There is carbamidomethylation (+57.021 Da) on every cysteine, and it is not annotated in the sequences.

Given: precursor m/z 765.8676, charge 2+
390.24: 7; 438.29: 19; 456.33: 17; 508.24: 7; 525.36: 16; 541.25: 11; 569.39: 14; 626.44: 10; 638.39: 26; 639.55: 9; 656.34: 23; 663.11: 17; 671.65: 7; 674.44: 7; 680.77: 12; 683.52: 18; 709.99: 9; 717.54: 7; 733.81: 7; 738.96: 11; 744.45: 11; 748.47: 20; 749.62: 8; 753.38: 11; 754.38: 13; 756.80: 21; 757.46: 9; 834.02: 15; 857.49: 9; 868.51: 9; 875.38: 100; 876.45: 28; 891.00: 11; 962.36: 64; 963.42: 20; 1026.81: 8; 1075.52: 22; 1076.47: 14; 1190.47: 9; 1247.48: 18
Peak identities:
390.24: y(3) +HSF
663.11: y(6) +SAD
875.38: y(8) +PD
962.36: y(9) +S
1075.52: y(10) +L
1190.47: y(11) +D
1247.48: y(12) +G
680.77: y(13) 2+ +I
456.33: b(5)
569.39: b(6) +L
656.34: b(7) +S
753.38: b(8) +P
868.51: b(9) +D
683.52: b(14) 2+
671.65: y(13)-H2O 2+
638.39: b(7)-H2O
674.44: b(14)-H2O 2+
541.25: a(6)
438.29: b(5)-H2O or y(8) 2+
756.80: prec-H2O 2+
639.55: b(7)-H2O iso1
876.45: y(8) iso1
963.42: y(9) iso1
1076.47: y(10) iso1
First choice: LGIGDLSPDSADHSF
Conf.: 99%
Chemical formula: C66H99N17O25
Monoisotopic mass: 1529.6998 Da
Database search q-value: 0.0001
Precursor neutral mass: 1529.721 Da
Order not shown by the fragments: L1-G2, S10-D12, H13-S14

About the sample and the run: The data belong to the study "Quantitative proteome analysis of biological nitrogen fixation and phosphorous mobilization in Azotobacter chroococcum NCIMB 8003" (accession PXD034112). Sample conditions: organism: Azotobacter chroococcum; strain: NCIMB 8003; material: cells. Digestion of the proteins employed trypsin. MS instrument: Orbitrap Fusion | fragmentation: CID. Fragment masses are of low resolution, good to about 0.5 m/z.